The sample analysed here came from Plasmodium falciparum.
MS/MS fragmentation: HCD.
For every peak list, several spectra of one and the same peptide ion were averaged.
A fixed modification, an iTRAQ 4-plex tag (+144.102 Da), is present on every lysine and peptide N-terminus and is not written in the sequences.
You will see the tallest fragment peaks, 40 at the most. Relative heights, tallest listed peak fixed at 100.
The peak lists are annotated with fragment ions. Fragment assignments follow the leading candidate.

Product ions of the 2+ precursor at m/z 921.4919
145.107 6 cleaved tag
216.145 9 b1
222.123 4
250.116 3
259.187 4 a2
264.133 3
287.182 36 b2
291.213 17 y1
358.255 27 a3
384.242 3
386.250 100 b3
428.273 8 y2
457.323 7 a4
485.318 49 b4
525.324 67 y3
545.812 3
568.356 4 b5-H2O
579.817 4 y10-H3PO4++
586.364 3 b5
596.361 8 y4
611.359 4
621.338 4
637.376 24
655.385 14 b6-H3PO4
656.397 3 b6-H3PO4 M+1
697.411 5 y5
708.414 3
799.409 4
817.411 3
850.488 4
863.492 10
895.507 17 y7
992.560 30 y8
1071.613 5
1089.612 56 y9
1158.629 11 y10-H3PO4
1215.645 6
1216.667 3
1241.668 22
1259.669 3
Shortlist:
* AAVVTS[Phospho]PPPTTAPHK, very strong
Modified residues: phosphorylation on S6
Formula: C74[13C]6H133N20[15N]2O25P
Bond coverage: 13 of 14